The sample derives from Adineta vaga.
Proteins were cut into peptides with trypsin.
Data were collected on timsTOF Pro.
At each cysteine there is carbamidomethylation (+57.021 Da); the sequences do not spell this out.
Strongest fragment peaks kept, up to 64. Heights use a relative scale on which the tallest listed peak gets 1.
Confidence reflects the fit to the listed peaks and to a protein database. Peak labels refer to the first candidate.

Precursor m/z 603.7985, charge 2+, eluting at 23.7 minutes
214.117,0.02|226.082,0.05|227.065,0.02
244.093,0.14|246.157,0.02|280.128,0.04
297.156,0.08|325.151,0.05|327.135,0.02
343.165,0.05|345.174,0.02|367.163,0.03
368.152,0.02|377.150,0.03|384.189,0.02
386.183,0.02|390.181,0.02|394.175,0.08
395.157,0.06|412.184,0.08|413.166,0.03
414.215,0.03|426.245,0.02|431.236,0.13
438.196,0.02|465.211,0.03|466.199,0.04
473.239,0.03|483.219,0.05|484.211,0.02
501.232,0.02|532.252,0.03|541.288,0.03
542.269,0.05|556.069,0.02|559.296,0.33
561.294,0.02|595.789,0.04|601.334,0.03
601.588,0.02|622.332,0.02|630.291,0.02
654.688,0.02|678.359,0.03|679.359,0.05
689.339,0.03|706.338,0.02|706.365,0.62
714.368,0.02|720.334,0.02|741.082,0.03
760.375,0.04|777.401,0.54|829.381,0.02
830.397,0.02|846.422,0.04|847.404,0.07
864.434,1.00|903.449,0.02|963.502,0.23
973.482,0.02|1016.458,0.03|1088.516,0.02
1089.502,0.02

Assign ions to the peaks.
y2 +AR (246.16), y4 +NA (431.24), y5 +Q (559.30), y6 +F (706.37), y7 +A (777.40), y8 +S (864.43), y9 +V (963.50), b2 +EN (244.09), b3 +V (343.17), b5 +SA (501.23), y4-NH3 (414.22), y5-NH3 (542.27), y6-NH3 (689.34), y6-NH3++ (345.17), y7-NH3 (760.38), y8-H2O (846.42), y8-NH3 (847.40), b2-H2O (226.08), b2-NH3 (227.07), b3-H2O (325.15), b4-H2O (412.18), b4-NH3 (413.17), b5-H2O (483.22), b6-H2O (630.29), a5 (473.24), internal NV (214.12), internal FQN (390.18)

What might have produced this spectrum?
ENVSAFQNAAR
How sure: 0.99

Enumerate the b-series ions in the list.
b2, b3 and b5.

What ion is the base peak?
That peak, m/z 864.434, is y8: the last 8 residues (SAFQNAAR), charge 1+.

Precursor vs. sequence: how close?
The mass error is +2.9 ppm, as the calculated m/z is 603.7967.